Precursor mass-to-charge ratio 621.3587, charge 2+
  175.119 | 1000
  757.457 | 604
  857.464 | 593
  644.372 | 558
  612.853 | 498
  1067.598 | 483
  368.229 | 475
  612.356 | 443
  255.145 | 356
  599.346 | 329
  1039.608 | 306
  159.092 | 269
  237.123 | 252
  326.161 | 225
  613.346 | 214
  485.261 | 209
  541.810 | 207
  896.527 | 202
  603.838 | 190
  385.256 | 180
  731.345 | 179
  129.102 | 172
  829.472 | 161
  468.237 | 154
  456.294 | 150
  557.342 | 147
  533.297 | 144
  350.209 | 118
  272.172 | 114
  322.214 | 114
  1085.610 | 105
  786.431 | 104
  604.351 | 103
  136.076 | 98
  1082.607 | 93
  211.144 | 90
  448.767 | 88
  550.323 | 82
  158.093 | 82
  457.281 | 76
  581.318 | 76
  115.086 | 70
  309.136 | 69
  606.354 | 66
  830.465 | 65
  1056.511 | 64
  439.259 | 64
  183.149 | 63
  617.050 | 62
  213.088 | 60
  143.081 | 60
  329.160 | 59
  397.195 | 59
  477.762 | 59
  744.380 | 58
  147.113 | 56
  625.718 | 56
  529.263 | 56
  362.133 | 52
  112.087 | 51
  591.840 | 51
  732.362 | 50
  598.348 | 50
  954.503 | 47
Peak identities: imm(R-NH3) (112.087) | a2 (115.086) | b2 (143.081) | y1-NH3 (158.093) | imm(W) (159.092) | y1 (175.119) | int(PL-CO) (183.149) | int(PL) (211.144) | b3 (329.160) | y3-NH3 (368.229) | y3 (385.256) | y8-NH3^2 (448.767) | y4 (456.294) | y8^2 (457.281) | b4-NH3 (468.237) | b9^2 (477.762) | b4 (485.261) | y9-NH3^2 (541.810) | y9^2 (550.323) | y5 (557.342) | b5-NH3 (581.318) | b5 (598.348) | prec-H2O^2 (612.356) | prec-NH3^2 (612.853) | y6 (644.372) | y7 (757.457) | b7 (786.431) | a8 (829.472) | b8 (857.464) | y8-NH3 (896.527) | b9 (954.503) | a10 (1039.608) | b10 (1067.598) | y9-NH3 (1082.607)
Putative peptide: AAWRISTAPLR, probability 99%
Residues the ladder does not order: none

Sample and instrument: Conditions of this sample: run type: standard. The spectra were recorded with HCD fragmentation. Material: synthetic peptides.